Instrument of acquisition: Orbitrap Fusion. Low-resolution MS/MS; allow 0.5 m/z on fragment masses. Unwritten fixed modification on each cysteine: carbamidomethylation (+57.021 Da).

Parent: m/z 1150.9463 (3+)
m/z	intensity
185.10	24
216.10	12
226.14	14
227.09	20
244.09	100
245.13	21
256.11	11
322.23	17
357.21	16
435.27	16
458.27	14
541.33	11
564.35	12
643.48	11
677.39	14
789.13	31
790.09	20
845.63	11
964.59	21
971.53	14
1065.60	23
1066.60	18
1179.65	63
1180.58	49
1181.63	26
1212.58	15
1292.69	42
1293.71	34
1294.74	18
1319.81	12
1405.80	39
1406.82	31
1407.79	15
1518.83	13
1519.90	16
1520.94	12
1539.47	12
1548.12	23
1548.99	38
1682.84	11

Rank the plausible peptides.
DQLPGTMATLSLVNEAQYLLINTSSILELHR[+10.0083]
Posterior probability: 0.99
Next best: -

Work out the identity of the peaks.
185.10: y1
216.10: a2
226.14: b2-H2O
227.09: b2-NH3
244.09: b2
256.11: b5(2+)
322.23: y2
357.21: b3
435.27: y3
458.27: b9(2+)
564.35: y4
677.39: y5
964.59: y8
1065.60: y9
1066.60: y9 13C
1179.65: y10
1180.58: y10 13C
1212.58: y21(2+)
1292.69: y11
1293.71: y11 13C
1405.80: y12
1406.82: y12 13C
1518.83: y13
1519.90: y13 13C
1548.12: y28(2+)

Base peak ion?
The m/z 244.09 peak is b2, meaning the first 2 residues (DQ), charge 1+.

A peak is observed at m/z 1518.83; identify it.
Peak at m/z 1518.83, assigned y13: the last 13 residues (LLINTSSILELHR), charge 1+.

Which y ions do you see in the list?
y1, y2, y3, y4, y5, y8, y9, y10, y11, y12, y13, y21 and y28.